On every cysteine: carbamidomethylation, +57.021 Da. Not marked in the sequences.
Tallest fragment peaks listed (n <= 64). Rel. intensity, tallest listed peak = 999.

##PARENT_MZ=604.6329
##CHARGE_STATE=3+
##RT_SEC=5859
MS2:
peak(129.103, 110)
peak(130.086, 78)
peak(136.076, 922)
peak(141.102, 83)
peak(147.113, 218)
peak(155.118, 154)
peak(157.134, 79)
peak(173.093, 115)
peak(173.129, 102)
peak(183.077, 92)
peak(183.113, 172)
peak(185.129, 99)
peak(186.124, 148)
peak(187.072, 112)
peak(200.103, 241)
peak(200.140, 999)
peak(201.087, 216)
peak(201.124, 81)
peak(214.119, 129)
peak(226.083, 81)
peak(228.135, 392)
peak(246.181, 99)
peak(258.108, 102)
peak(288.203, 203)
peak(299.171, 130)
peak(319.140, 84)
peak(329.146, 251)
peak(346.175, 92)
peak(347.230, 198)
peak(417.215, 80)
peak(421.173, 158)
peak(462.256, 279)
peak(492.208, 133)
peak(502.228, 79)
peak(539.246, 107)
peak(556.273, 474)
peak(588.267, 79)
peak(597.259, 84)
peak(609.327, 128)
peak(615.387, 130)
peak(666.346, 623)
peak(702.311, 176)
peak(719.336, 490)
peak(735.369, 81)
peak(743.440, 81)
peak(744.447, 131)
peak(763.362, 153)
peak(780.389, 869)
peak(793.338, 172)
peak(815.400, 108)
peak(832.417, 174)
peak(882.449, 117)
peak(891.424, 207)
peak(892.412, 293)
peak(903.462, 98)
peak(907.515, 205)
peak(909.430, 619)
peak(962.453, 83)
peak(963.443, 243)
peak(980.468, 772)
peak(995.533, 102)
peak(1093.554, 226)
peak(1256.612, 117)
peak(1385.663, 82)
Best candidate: NIAQEYLAENGFDTVK
Probability: 0.99
Formula: C80H122N20O28
Monoisotopic mass: 1810.8737 Da
Precursor error: +1.7 ppm
Intensity explained: 83%
Backbone bonds with an ion: 14 of 15
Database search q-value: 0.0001
From protein: Endonuclease CUE2 (CUE2, P36075)
Residues: 141-156
Observed mass: 1810.877 Da
Ions assigned:
  200.140 a(2)+
  136.076 Y immonium
  780.389 y(7)+
  980.468 y(9)+
  666.346 y(6)+
  909.430 y(8)+
  719.336 b(6)+
  556.273 b(5)+
  228.135 b(2)+
  892.412 y(8)-NH3+
  462.256 y(4)+
  329.146 AQE internal
  963.443 y(9)-NH3+
  200.103 AQ internal
  1093.554 y(10)+
  147.113 y(1)+
  201.087 AE internal
  891.424 y(8)-H2O+
  347.230 y(3)+
  702.311 b(6)-NH3+
  832.417 b(7)+
  183.113 TV-H2O internal
  421.173 QEY internal
  763.362 y(7)-NH3+
  492.208 AQEY internal
  299.171 b(3)+
  609.327 y(5)+
  1256.612 y(11)+
  173.093 AE-CO internal
  129.103 y(1)-H2O+
  815.400 b(7)-NH3+
  539.246 b(5)-NH3+
  258.108 QE internal
  173.129 TV-CO internal
  185.129 IA internal
  246.181 y(2)+
  903.462 b(8)+
  183.077 AE-H2O internal
  319.140 NGF internal
  962.453 y(9)-H2O+
  1385.663 y(12)+
  201.124 TV internal
  157.134 IA-CO internal
  130.086 y(1)-NH3+

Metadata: Sample: Saccharomyces cerevisiae. Sample details: treatment: anti-FLAG pull-down (bait Xrn1-FLAG); extract: SDS-PAGE in-gel tryptic digest. The peptides come from proteins digested with trypsin. Spectra were acquired by HCD fragmentation; the instrument was Q Exactive.